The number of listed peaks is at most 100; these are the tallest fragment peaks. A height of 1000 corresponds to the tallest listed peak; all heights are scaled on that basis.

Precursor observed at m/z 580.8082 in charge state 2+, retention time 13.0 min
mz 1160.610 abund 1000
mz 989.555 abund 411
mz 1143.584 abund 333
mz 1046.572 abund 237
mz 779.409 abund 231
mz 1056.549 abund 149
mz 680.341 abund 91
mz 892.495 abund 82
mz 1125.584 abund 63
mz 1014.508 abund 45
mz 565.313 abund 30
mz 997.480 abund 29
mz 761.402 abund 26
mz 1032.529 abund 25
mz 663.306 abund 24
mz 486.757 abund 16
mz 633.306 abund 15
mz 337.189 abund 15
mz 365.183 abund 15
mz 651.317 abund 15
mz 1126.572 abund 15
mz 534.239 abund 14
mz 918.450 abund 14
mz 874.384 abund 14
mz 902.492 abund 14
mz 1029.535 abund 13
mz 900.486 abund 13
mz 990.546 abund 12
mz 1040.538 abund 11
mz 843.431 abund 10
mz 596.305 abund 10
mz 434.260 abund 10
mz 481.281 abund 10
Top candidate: NGPIVDRFDK (99%)
PTMs: none
Calculated monoisotopic mass: 1159.5986 Da
Bonds covered: 7 of 9
Matched peaks:
m/z 365.183: b4-NH3
m/z 481.281: b5
m/z 565.313: y4
m/z 596.305: b6
m/z 680.341: y5
m/z 761.402: y6-H2O
m/z 779.409: y6
m/z 892.495: y7
m/z 989.555: y8
m/z 997.480: b9-NH3
m/z 1014.508: b9
m/z 1029.535: y9-NH3
m/z 1046.572: y9
m/z 1160.610: parent

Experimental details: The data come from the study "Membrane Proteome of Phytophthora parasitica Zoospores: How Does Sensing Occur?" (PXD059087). Sample source (organism): Phytophthora nicotianae. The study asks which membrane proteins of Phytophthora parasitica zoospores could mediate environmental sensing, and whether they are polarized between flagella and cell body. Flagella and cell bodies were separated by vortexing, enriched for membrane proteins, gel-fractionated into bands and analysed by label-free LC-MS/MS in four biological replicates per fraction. Sample details: material: zoospore flagella membrane fraction; time: zoospore stage; medium: V8 liquid medium, then 2% water agar for 7 days, zoospores released in water; extract: membrane-enriched (Mem-PER), SDS-PAGE gel band in-gel tryptic digest. Digestion enzyme: trypsin. MS/MS acquired on timsTOF Pro.